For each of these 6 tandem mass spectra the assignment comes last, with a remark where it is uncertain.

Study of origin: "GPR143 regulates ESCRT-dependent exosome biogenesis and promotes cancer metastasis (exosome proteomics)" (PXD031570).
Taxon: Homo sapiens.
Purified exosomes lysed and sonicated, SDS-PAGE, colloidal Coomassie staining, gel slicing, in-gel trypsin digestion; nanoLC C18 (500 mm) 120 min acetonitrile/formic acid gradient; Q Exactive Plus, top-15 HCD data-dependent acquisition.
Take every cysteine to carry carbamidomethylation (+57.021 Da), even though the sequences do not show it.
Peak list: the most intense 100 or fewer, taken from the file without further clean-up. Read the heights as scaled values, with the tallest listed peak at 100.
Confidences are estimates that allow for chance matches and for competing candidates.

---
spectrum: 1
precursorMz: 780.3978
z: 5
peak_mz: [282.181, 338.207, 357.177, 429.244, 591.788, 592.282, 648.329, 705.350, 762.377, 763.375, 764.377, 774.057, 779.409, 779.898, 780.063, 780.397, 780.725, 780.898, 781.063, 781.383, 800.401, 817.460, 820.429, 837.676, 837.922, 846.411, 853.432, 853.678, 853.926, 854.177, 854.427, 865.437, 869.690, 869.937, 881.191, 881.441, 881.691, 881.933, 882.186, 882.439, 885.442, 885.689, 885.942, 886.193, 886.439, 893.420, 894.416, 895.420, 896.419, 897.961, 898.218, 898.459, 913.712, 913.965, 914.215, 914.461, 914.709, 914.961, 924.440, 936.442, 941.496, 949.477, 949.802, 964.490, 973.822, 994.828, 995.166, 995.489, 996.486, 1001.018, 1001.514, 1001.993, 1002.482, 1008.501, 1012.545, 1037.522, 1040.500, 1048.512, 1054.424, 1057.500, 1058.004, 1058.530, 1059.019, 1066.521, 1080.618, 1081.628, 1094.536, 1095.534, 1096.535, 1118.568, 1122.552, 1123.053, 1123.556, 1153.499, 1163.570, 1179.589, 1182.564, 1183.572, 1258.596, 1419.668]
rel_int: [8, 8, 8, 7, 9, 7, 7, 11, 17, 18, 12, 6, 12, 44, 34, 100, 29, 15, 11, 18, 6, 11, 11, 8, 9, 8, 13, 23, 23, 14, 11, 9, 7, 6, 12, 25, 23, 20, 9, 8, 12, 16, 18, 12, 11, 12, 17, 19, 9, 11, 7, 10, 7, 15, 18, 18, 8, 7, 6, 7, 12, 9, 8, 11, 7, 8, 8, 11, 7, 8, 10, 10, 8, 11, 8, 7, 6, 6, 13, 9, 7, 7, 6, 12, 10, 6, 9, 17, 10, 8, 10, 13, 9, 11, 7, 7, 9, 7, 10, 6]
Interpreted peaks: none made
Possible peptides: not identified

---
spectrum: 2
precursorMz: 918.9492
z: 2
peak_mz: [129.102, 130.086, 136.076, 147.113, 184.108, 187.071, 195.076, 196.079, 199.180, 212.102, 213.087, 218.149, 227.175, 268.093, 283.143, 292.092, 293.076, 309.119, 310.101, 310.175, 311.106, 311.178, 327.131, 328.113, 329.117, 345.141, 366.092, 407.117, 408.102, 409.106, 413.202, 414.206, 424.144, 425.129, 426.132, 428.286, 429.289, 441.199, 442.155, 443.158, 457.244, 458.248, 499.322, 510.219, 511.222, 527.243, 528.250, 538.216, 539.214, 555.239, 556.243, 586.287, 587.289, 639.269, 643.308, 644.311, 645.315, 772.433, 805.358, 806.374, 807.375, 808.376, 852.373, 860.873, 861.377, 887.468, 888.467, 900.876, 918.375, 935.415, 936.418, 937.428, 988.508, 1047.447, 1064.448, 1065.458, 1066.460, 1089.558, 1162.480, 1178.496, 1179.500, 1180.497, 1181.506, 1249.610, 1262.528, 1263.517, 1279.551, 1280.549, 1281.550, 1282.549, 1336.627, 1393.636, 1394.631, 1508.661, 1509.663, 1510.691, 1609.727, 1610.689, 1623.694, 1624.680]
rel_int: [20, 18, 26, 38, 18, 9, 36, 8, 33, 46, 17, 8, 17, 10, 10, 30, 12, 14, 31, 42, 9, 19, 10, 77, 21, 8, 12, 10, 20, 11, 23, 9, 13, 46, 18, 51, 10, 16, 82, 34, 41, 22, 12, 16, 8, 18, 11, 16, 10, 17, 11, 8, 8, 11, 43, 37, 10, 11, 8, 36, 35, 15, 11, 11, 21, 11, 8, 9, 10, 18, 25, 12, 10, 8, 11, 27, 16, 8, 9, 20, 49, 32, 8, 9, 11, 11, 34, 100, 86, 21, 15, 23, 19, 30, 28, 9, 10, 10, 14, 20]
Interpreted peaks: none made
Possible peptides: no confident match

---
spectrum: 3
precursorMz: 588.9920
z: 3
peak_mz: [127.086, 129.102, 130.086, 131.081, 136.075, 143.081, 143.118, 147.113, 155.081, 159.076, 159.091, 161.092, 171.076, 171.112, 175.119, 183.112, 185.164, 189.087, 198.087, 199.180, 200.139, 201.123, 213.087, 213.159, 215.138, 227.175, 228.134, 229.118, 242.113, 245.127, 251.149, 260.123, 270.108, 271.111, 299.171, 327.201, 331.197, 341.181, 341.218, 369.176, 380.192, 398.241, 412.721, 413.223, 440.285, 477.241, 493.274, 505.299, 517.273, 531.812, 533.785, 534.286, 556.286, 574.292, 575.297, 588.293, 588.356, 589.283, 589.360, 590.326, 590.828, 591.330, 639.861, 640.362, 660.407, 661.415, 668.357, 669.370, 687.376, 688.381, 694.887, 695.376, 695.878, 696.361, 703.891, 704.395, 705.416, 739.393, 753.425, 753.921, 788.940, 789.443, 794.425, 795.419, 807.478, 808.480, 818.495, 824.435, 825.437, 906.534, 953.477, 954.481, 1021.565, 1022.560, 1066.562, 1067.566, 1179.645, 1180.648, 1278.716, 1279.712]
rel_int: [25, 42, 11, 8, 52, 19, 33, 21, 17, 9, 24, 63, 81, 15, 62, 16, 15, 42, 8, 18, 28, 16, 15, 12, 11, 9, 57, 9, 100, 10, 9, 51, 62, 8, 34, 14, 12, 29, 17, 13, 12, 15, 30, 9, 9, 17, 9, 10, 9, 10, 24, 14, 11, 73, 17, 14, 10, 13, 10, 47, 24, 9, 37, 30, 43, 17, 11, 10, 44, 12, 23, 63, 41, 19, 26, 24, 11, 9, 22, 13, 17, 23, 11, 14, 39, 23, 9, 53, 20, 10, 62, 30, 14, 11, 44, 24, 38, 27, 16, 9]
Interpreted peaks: none made
Possible peptides: not identified

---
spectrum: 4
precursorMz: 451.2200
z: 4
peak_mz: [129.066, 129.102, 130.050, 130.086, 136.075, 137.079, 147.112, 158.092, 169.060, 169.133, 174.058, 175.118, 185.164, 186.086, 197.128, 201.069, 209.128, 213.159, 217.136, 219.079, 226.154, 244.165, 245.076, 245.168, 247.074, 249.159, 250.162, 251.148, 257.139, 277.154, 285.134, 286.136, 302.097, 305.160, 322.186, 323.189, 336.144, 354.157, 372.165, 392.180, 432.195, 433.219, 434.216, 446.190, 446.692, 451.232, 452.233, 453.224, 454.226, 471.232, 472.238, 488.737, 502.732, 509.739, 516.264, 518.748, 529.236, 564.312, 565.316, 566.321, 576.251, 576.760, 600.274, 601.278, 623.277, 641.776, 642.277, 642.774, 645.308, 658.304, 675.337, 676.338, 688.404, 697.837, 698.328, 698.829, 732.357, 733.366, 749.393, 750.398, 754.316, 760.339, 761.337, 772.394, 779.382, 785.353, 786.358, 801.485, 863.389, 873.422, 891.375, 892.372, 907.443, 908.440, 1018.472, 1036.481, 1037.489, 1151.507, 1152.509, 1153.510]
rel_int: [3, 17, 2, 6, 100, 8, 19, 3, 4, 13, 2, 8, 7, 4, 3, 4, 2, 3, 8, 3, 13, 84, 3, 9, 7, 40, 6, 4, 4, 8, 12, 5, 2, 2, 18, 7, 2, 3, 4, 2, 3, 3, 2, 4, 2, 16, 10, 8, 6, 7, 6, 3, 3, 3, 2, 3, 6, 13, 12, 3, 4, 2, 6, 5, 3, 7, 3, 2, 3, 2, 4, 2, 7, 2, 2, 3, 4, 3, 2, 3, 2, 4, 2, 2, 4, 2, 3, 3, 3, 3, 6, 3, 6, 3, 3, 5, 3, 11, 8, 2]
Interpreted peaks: none made
Possible peptides: no reliable match

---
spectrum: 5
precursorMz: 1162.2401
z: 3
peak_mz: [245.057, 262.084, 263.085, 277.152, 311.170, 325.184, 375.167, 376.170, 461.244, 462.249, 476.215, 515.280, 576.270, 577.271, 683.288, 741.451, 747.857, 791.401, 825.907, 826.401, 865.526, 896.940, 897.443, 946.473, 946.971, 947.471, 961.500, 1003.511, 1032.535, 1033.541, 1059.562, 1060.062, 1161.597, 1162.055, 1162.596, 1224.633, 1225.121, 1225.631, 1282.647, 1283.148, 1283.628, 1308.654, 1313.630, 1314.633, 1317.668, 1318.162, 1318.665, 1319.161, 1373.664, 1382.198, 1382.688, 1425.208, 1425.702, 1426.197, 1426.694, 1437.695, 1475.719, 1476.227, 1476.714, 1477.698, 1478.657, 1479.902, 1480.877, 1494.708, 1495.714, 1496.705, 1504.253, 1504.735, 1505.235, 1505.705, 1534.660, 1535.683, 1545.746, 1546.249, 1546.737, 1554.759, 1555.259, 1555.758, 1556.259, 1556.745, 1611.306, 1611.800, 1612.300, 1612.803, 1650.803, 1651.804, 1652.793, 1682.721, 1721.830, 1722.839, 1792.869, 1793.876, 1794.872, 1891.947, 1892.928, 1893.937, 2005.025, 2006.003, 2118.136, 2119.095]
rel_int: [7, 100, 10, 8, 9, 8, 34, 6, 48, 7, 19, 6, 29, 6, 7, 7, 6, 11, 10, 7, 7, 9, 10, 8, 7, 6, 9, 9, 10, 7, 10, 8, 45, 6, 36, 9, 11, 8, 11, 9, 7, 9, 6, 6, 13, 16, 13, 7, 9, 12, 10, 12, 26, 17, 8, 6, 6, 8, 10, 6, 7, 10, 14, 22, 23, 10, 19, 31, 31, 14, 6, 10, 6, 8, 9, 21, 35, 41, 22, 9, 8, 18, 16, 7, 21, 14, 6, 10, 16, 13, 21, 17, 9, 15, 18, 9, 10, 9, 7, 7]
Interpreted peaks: none made
Possible peptides: no peptide assigned

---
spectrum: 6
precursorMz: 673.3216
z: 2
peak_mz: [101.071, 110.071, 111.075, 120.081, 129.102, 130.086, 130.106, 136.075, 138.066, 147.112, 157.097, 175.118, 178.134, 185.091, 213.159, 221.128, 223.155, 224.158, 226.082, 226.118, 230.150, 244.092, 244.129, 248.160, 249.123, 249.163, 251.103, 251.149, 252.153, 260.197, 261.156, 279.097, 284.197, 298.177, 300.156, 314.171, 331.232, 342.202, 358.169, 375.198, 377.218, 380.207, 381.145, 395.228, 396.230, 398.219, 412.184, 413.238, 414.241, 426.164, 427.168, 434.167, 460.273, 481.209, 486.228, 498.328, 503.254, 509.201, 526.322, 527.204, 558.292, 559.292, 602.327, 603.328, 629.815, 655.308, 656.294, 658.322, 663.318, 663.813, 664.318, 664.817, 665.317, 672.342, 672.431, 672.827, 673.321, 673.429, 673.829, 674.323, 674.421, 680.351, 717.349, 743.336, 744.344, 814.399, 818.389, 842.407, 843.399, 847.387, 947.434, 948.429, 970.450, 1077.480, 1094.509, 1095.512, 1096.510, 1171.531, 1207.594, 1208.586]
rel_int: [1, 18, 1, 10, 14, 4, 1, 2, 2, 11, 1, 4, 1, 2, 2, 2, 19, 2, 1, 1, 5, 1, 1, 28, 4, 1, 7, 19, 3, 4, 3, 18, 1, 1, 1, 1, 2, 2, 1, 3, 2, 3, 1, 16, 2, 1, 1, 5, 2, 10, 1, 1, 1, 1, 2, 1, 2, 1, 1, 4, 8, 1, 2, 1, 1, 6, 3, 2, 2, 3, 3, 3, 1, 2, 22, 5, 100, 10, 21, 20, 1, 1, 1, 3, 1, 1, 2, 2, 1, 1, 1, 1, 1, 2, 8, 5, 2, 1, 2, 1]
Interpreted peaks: none made
Possible peptides: unassigned